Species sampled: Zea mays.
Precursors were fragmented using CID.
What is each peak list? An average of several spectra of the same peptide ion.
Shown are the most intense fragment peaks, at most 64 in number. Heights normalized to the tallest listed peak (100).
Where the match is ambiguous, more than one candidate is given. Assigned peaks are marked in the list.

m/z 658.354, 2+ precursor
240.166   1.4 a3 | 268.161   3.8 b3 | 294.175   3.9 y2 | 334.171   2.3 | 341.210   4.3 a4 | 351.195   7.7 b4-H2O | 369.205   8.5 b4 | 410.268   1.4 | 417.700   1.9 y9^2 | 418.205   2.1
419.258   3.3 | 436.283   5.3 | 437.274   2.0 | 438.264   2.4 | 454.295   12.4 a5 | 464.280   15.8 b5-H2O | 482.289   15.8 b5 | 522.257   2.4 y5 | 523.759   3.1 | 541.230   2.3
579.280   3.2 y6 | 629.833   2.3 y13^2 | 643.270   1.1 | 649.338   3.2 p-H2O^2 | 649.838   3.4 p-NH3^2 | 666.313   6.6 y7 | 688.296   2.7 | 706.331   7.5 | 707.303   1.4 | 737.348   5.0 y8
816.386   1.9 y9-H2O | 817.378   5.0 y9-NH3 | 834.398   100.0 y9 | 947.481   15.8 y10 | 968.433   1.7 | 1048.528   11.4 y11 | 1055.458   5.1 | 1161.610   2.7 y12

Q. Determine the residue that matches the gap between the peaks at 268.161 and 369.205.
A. Here the gap is 101.044, a match for threonine (T) with its residue mass of 101.048.

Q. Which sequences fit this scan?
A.
1) GPLTLPASGGGNFK - confident, 99%

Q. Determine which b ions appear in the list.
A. b3, b4 and b5.

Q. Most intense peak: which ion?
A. m/z 834.398 represents y9, namely the last 9 residues (PASGGGNFK), charge 1+.

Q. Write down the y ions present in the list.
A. y2, y5, y6, y7, y8, y9, y10, y11, y12 and y13.